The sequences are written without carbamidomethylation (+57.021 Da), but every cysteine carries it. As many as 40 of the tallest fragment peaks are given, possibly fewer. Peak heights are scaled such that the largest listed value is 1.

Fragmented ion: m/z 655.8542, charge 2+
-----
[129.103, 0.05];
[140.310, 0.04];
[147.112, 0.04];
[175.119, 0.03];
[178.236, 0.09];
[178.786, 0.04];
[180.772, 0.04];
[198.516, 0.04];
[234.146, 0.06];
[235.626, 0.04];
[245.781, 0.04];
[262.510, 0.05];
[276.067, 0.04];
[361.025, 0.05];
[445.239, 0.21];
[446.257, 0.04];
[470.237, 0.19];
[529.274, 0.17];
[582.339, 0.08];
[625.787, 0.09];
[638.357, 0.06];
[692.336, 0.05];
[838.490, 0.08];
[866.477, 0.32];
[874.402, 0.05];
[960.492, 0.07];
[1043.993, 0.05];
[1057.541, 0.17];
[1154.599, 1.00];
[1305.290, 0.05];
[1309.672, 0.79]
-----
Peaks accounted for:
147.112  y1+
234.146  y2+
445.239  y4+
1057.541  y10+
529.274  y10++
1154.599  y11+
470.237  b4+
866.477  b8+
129.103  y1-H2O+
Peptide: RPTDPVSLPNSK
Match probability: 0.90
Elemental formula: C56H95N17O19; Calculated monoisotopic mass: 1309.6990 Da; Error: -3.9 ppm; Share of listed intensity explained: 54%; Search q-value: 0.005

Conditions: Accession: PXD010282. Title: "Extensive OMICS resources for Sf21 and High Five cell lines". Species listed for the study: Spodoptera frugiperda and Trichoplusia ni. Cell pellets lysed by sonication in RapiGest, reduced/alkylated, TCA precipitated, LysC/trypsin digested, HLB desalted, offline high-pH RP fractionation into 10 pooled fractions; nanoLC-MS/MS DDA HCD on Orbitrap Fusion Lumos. The sample: strain: High Five; material: cells; extract: tryptic peptides, high pH reversed-phase prefractionated; method: MaxQuant Andromeda peak list, HCD FTMS. Proteolysis: trypsin. The peak lists were processed by MaxQuant, which moves fragments of known charge to their 1+ m/z.